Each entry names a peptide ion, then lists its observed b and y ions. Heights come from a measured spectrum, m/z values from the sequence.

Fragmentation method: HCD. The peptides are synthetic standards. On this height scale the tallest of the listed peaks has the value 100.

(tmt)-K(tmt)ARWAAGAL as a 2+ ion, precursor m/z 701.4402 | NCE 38
[132.102,30] (y1); [536.345,36] (b5^2+); [571.864,69] (b6^2+); [587.428,41] (b1); [588.314,36] (y6); [600.374,84] (b7^2+);
[635.893,100] (b8^2+); [658.465,23] (b2); [815.452,49] (y8)

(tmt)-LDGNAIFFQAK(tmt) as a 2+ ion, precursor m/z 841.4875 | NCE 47
[343.254,38] (b1); [376.276,46] (y1); [447.313,35] (y2); [458.281,85] (b2); [515.303,21] (b3); [575.371,15] (y3);
[629.346,100] (b4); [700.383,84] (b5); [722.440,11] (y4); [813.467,31] (b6); [869.508,7] (y5); [960.535,10] (b7);
[982.592,2] (y6); [1053.629,1] (y7); [1107.604,2] (b8)

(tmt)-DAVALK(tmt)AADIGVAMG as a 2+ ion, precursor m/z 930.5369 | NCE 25
[345.197,6] (b1); [416.234,4] (b2); [515.303,7] (b3); [547.291,4] (y6); [564.363,6] (b7^2+); [586.340,3] (b4);
[599.882,8] (b8^2+); [657.395,67] (b9^2+); [699.424,4] (b5); [713.937,32] (b10^2+); [742.448,28] (b11^2+); [791.982,84] (b12^2+);
[827.501,100] (b13^2+); [893.021,64] (b14^2+); [1056.682,3] (b6); [1127.719,3] (b7); [1161.650,4] (y10); [1198.756,2] (b8);
[1313.783,3] (b9); [1345.771,4] (y12); [1426.867,3] (b10)

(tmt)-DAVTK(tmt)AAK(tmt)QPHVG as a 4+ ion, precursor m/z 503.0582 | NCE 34
[175.108,4] (y2); [312.167,2] (y3); [345.197,6] (b1); [409.219,4] (y4); [416.234,5] (b2); [487.308,10] (b5^2+);
[491.652,35] (b8^3+); [515.303,3] (b3); [522.826,6] (b6^2+); [534.338,100] (b9^3+); [558.345,2] (b7^2+); [566.689,3] (b10^3+);
[612.375,26] (b11^3+)

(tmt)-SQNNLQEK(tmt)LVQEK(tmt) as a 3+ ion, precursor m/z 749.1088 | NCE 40
[317.202,45] (b1); [376.276,100] (y1); [445.261,28] (b2); [505.318,47] (y2); [559.304,34] (b3); [601.897,23] (y6^2+);
[633.377,70] (y3); [666.419,15] (y7^2+); [673.347,70] (b4); [700.899,73] (b8^2+); [730.448,14] (y8^2+); [732.445,60] (y4);
[757.441,44] (b9^2+); [786.431,40] (b5); [806.975,26] (b10^2+); [845.529,48] (y5); [871.004,18] (b11^2+); [901.033,9] (y11^2+);
[914.489,43] (b6); [935.525,13] (b12^2+); [965.062,8] (y12^2+); [1043.532,53] (b7); [1331.830,15] (y7)

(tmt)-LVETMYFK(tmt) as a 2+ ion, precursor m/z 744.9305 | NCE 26
[343.254,95] (b1); [376.276,53] (y1); [442.323,76] (b2); [523.344,47] (y2); [571.365,68] (b3); [672.413,34] (b4);
[686.407,55] (y3); [803.453,40] (b5); [817.448,33] (y4); [918.496,69] (y5); [966.517,44] (b6); [1047.538,79] (y6);
[1113.585,26] (b7); [1146.607,100] (y7)

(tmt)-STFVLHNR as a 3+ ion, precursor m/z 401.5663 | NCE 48
[175.119,43] (y1); [213.614,13] (y3^2+); [289.162,29] (y2); [317.202,82] (b1); [418.250,100] (b2); [426.221,24] (y3);
[539.305,11] (y4); [565.318,22] (b3); [638.373,2] (y5); [664.387,1] (b4)

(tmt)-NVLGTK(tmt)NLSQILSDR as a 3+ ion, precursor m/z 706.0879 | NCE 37
[175.119,100] (y1); [344.213,40] (b1); [443.282,30] (b2); [536.350,10] (b6^2+); [556.366,20] (b3); [593.371,20] (b7^2+);
[649.913,10] (b8^2+); [693.429,20] (b9^2+); [757.459,30] (b10^2+); [780.949,10] (y12^2+); [814.001,10] (b11^2+); [837.491,10] (y13^2+);
[971.572,20] (b14^2+)

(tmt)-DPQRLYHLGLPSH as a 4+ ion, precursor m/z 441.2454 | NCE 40
[156.077,100] (y1); [170.584,1] (y3^2+); [243.109,27] (y2); [340.162,54] (y3); [345.197,90] (b1); [363.708,28] (b4^2+);
[380.543,3] (b7^3+); [420.250,18] (b5^2+); [437.245,4] (b9^3+); [442.250,2] (b2); [453.246,3] (y4); [473.261,1] (y12^3+);
[501.782,43] (b6^2+); [510.267,9] (y5); [570.308,51] (b3); [623.351,2] (y6); [626.854,4] (b8^2+); [655.364,15] (b9^2+);
[709.389,5] (y12^2+); [711.906,2] (b10^2+); [1002.557,4] (b6)

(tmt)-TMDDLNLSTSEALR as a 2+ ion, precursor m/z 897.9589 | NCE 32
[175.119,57] (y1); [288.203,6] (y2); [331.218,37] (b1); [359.240,32] (y3); [462.258,13] (b2); [488.283,3] (y4);
[575.315,8] (y5); [577.285,75] (b3); [676.362,7] (y6); [692.312,100] (b4); [763.394,18] (y7); [805.396,19] (b5);
[919.439,45] (b6); [990.521,18] (y9); [1032.523,27] (b7); [1103.605,71] (y10); [1119.555,13] (b8); [1218.632,52] (y11);
[1220.603,12] (b9); [1307.635,4] (b10); [1333.659,19] (y12); [1436.678,12] (b11); [1464.700,22] (y13); [1507.715,11] (b12);
[1620.799,18] (b13)

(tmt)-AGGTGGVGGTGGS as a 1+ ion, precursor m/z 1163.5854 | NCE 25
[301.207,16] (b1); [358.229,12] (b2); [415.250,11] (b3); [516.298,35] (b4); [573.319,13] (b5); [630.341,15] (b6);
[729.409,100] (b7); [786.431,29] (b8); [843.452,27] (b9); [863.385,33] (y12); [944.500,64] (b10); [1001.521,22] (b11);
[1058.543,45] (b12)